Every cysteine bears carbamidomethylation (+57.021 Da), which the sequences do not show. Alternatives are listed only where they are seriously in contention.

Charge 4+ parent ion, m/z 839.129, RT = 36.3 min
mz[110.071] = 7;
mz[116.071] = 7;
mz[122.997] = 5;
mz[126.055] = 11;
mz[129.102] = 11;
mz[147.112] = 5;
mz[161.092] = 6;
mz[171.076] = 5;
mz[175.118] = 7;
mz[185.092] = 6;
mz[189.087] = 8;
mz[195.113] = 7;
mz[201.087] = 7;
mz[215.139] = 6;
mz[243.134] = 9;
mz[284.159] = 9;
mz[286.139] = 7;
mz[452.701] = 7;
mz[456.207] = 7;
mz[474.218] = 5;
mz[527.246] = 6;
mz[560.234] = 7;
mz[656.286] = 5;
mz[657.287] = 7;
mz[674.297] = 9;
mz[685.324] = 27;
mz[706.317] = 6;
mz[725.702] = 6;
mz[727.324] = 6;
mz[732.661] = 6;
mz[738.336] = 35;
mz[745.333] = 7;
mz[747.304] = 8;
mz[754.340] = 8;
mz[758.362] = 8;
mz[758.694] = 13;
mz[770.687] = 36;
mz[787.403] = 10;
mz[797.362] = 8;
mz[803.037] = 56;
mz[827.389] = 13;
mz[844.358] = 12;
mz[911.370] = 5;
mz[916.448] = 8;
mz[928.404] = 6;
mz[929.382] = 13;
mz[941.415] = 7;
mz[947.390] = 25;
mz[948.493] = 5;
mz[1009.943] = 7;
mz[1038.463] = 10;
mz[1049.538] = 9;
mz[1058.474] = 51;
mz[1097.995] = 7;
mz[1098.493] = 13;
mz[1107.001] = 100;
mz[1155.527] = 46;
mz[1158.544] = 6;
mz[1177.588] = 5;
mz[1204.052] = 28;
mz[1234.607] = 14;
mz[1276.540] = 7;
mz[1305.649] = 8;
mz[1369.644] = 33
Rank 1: STLGDAEASDPPPPYSDFHPNNQESTLSHSR (very high, 99%)
Modifications: none
Formula: C142H209N41O54
Calculated monoisotopic mass: 3352.4869 Da
Cleavages seen: 15 of 30
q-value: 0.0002
Protein match: BRISC complex subunit Abraxas 2 (ABRAXAS2, Q15018)
Position in protein: 294-324
Organism: Homo sapiens
Residues the ladder does not order: S1-T2, L3-D5, A6-E7, S9-D10, Y15-D17, F18-H19, P20-N21, N22-Q23, S25-S30
Peak identities:
Imm-H	110.071
a2	161.092
b2-H2O	171.076
y1	175.118
b2	189.087
internal PP	195.113
internal AE	201.087
internal TL	215.139
b3-H2O	284.159
internal LGD	286.139
b5-H2O	456.207
b5	474.218
b6-H2O	527.246
internal PPYSD	560.234
b7-H2O	656.286
internal PPPYSD	657.287
b7	674.297
y12++	685.324
b8-H2O	727.324
y19+++	738.336
b8	745.333
internal PYSDFH	747.304
y20+++	770.687
y7	787.403
y21+++	803.037
y14++	827.389
y8	916.448
b10-H2O	929.382
b10	947.390
y17++	1009.943
y18++	1058.474
y19-H2O++	1097.995
y19-H2O++ 13C	1098.493
y19++	1107.001
y20++	1155.527
y10	1158.544
y21++	1204.052
y12	1369.644

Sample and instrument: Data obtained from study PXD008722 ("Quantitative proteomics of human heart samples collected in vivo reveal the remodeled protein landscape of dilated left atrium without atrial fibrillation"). Sample source (organism): Homo sapiens. Sample details: material: right atrium biopsy; clinical group: mitral valve regurgitation; fraction: 11. The proteins were cleaved with trypsin. The spectra come from Q Exactive, and fragmentation was by HCD.